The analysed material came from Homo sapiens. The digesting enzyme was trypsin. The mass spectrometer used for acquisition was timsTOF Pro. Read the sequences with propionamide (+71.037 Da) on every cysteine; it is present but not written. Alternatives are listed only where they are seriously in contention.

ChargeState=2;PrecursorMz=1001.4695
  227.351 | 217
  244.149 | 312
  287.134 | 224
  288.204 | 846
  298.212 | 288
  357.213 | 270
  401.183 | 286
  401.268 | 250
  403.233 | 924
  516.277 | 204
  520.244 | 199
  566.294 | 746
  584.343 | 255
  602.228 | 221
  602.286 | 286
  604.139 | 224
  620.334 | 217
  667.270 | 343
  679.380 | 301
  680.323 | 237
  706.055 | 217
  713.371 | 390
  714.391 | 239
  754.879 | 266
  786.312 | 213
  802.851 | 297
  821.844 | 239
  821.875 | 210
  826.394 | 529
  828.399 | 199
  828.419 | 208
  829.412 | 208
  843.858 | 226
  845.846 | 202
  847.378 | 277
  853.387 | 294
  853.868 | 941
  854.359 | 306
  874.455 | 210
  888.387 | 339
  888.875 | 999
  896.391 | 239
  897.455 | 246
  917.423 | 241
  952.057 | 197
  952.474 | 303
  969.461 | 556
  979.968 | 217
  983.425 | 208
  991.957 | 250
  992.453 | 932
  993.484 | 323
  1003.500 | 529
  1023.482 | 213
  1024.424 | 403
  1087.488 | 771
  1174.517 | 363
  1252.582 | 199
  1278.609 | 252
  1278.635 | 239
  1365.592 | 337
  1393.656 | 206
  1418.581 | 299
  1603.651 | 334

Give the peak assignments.
288.204 [y2], 403.233 [y3], 566.294 [y4], 679.380 [y5], 1087.488 [y8], 1174.517 [y9], 1418.581 [y11], 1603.651 [y13], 888.387 [y15++], 298.212 [b3], 584.343 [b6], 713.371 [b7], 828.419 [b8], 983.425 [y7-NH3], 843.858 [y14-H2O++], 992.453 [precursor-H2O++], 287.134 [int(TGQ)]

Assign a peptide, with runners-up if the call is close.
LLATGQEDSSCM(ox)LYDIR
Probability: 0.99

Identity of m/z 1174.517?
At m/z 1174.517: y9, corresponding to the last 9 residues (SSCMLYDIR), charge 1+.

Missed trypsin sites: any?
Missed cleavages: none.

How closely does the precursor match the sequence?
Calculated m/z: 1001.4664; error: +3.1 ppm.